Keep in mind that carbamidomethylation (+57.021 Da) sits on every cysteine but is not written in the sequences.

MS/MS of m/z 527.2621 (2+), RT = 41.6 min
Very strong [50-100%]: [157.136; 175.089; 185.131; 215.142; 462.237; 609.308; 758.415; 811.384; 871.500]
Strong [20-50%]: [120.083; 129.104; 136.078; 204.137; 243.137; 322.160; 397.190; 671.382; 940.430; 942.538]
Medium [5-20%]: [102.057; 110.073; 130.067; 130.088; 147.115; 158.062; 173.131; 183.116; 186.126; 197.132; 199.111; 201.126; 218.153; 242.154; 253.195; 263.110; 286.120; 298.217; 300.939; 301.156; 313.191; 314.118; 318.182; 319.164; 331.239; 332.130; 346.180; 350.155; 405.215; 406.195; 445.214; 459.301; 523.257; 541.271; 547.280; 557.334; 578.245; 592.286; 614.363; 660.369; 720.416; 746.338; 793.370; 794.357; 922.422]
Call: IEW[+15.9949]FGSNGK - probable
Elemental formula: C48H68N12O15
Share of listed intensity explained: 48%
Cleavages seen: 8 of 8
Neutral mass: 1052.510 Da
Peaks accounted for: 462.24 is y5; 609.31 is y6; 215.14 is a2; 811.38 is y7; 397.19 is y7-H2O(2+); 129.10 is y1-H2O; 243.14 is b2; 940.43 is y8; 120.08 is imm. F; 322.16 is internal W[+15.9949]F-CO; 204.14 is y2; 445.21 is b3; 147.12 is y1; 406.20 is y7(2+); 318.18 is y3; 405.22 is y4; 922.42 is y8-H2O; 350.16 is internal W[+15.9949]F; 301.16 is y3-NH3; 314.12 is internal EW[+15.9949]-H2O; 793.37 is y7-H2O; 130.09 is y1-NH3; 102.06 is imm. E; 592.29 is b4; 794.36 is y7-NH3; 332.13 is internal EW[+15.9949]; 186.13 is y2-H2O

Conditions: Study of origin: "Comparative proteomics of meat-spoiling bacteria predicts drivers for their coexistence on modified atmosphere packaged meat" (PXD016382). Recorded for this sample: material: bacterial cells; medium: meat simulation medium; time: exponential growth phase. Cleaved with trypsin. How were the spectra acquired? On Q Exactive HF-X, using HCD.